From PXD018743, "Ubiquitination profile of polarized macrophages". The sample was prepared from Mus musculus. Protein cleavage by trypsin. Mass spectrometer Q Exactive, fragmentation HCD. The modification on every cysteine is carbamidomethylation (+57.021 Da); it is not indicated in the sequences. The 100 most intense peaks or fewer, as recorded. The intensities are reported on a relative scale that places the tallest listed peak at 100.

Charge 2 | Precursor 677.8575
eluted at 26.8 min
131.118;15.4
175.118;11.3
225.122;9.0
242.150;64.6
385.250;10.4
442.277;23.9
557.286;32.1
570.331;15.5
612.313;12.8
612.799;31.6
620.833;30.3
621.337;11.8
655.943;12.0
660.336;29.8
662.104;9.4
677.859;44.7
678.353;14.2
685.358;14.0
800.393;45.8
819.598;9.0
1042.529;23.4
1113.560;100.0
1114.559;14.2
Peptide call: LQAK[GG]DDQGPIR, probability 99%
Modified residues: a diglycine remnant of ubiquitin on K4
Molecular formula: C56H95N19O20
Calculated mass: 1353.7001 Da
Precursor error: +0.3 ppm
Explained intensity: 77%
Backbone bonds with an ion: 8 of 10
Source protein: N-terminal kinase-like protein (Scyl1, Q9EQC5)
Protein positions: 435-445
Peaks accounted for: 175.118 = y1; 225.122 = b2-NH3; 242.150 = b2; 385.250 = y3; 442.277 = y4; 557.286 = y9²⁺; 570.331 = y5; 612.313 = y10-H2O²⁺; 612.799 = y10-NH3²⁺; 677.859 = p²⁺; 685.358 = y6; 800.393 = y7; 1042.529 = y8; 1113.560 = y9; 1114.559 = y9 isotope